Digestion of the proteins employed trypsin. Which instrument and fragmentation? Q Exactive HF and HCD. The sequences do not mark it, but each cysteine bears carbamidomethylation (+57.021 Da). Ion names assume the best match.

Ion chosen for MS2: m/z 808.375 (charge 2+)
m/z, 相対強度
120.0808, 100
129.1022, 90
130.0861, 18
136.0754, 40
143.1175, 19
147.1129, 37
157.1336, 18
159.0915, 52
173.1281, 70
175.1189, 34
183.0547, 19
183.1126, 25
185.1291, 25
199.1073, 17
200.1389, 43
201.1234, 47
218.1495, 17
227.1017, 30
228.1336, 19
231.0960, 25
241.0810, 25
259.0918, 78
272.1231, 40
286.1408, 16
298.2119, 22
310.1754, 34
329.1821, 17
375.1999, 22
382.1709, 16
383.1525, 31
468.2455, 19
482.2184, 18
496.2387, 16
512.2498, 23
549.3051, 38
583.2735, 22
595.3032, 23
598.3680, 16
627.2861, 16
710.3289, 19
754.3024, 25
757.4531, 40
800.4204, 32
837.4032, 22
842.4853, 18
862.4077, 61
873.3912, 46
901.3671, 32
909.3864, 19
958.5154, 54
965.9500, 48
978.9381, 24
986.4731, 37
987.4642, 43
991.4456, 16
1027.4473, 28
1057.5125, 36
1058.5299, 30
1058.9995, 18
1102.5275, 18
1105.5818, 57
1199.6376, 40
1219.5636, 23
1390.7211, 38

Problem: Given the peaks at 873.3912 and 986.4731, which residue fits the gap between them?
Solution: For a gap of 113.0819, the match is leucine or isoleucine (L/I), with residue mass 113.0841.

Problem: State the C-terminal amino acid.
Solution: Arginine (R).

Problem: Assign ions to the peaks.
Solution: 175.1189 y1 +R, 482.2184 y3 +CF, 595.3032 y4 +I, 710.3289 y5 +D, 873.3912 y6 +Y, 986.4731 y7 +L, 1057.5125 y8 +A, 201.1234 b2 +SI, 183.1126 b2-18, 173.1281 a2, 120.0808 immonium F, 136.0754 immonium Y

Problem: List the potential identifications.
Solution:
* SIDNEALYDICFR (prob. 99%)

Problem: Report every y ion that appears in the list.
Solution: y1, y3, y4, y5, y6, y7 and y8.

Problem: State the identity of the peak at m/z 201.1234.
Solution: The signal at m/z 201.1234 corresponds to b2, namely the first 2 residues (SI), charge 1+.